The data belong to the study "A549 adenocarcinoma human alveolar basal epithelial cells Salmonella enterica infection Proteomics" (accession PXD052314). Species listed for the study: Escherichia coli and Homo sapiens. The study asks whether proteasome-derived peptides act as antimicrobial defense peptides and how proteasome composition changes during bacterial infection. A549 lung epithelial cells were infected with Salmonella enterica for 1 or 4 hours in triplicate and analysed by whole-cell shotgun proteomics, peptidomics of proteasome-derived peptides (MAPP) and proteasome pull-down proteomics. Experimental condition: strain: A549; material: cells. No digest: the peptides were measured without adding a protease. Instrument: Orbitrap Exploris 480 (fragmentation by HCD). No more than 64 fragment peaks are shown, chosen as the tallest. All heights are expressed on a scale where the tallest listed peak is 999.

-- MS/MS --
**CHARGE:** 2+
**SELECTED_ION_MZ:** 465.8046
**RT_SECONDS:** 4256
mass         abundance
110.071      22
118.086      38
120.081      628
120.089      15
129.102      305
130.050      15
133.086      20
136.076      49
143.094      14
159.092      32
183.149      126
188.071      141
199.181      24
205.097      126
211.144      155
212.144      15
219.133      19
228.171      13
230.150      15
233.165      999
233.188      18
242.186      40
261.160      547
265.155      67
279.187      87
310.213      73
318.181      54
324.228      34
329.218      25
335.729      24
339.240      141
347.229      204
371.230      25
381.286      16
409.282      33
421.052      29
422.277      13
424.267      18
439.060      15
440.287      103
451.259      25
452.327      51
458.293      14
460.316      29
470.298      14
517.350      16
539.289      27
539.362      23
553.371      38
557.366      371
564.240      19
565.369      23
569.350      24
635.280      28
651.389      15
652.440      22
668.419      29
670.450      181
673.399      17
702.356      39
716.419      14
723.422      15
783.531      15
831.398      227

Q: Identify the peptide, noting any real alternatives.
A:
1) FLLPIKTV - 99%

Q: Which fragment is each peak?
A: 118.086 y(1), 120.081 imm F, 183.149 internal LP-CO, 211.144 internal LP, 219.133 y(2), 230.150 internal KT, 233.165 a(2), 242.186 internal IK, 261.160 b(2), 279.187 y(5)^2+, 324.228 internal LLP, 329.218 y(3)-H2O, 335.729 y(6)^2+, 339.240 internal PIK, 347.229 y(3), 440.287 internal PIKT, 452.327 internal LPIK, 460.316 y(4), 557.366 y(5), 652.440 y(6)-H2O, 670.450 y(6), 783.531 y(7)

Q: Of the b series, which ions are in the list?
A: b2.

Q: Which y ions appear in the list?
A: y1, y2, y3, y4, y5, y6 and y7.

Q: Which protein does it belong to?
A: GMP synthase [glutamine-hydrolyzing] (GMPS, P49915, Homo sapiens), residues 510 to 517.